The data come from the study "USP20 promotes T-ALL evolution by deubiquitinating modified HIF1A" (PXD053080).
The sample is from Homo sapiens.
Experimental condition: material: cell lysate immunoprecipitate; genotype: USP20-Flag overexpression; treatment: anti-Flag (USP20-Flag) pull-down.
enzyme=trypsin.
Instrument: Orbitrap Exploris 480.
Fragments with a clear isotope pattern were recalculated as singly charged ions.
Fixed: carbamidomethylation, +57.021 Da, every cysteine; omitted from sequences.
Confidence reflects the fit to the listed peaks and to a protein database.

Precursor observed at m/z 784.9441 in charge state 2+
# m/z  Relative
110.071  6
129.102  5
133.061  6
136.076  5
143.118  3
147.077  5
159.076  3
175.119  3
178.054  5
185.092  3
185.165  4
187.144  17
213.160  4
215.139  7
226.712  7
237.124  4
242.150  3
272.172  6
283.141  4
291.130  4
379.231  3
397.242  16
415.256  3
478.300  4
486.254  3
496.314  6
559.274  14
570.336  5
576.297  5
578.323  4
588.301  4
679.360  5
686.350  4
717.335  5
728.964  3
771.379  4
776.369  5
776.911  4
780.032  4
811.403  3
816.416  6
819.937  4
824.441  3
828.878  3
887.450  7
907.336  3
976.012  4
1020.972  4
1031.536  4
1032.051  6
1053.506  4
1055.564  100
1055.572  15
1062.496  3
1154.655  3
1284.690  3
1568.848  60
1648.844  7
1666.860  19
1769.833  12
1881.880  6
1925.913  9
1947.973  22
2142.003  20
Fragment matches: 175.119 y1+ +R; 570.336 y5+; 1055.564 y9+; 213.160 b2+ +VL; 415.256 b4+ +TT; 397.242 b4-H2O+; 496.314 b5-H2O+; 185.165 a2+; 283.141 int. PQG
Rank 1: VLTTVPEMKPQGLR, probability 90%
Monoisotopic mass: 1567.8756 Da
Precursor error: -1.2 ppm
Share of listed intensity explained: 27%
Cleavages seen: 5 of 13
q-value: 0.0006
Protein: NK-tumor recognition protein (NKTR, P30414)
Organism: Homo sapiens
Precursor neutral mass: 1567.874 Da
Order not shown by the fragments: V1-L2, P6-K9, P10-L13